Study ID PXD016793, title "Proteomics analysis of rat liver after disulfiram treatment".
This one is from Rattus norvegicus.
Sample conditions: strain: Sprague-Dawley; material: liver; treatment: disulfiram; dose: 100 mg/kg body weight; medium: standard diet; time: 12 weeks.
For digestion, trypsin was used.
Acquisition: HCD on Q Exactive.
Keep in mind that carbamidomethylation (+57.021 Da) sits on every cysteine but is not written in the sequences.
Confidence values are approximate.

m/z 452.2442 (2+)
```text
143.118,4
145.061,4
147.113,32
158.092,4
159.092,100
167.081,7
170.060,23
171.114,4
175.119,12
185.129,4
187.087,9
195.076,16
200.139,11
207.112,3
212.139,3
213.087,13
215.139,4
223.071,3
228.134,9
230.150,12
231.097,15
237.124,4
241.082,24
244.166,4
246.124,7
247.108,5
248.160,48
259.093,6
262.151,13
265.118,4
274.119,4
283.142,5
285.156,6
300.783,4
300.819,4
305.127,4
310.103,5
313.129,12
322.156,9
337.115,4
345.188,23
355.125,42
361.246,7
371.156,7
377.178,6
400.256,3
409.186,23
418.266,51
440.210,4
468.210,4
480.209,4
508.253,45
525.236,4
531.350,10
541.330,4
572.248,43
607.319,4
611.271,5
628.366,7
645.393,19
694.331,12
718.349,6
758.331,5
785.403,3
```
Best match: EENLGITK - 0.99
Modified residues: none; Precursor mass error: +3.2 ppm; Intensity explained: 36%; Bonds covered: 6 of 7; Protein match: Solute carrier organic anion transporter family member 1A1 (Slco1a1, P46720); Taxon: Rattus norvegicus; Measured neutral mass: 902.474 Da; Stretches of unproven order: none
Fragment assignments:
  147.113 y1 +K
  248.160 y2 +T
  361.246 y3 +I
  418.266 y4 +G
  531.350 y5 +L
  645.393 y6 +N
  259.093 b2 +EE
  230.150 y2-H2O
  400.256 y4-H2O
  628.366 y6-NH3
  241.082 b2-H2O
  355.125 b3-H2O
  468.210 b4-H2O
  525.236 b5-H2O
  231.097 a2
  285.156 internal NLG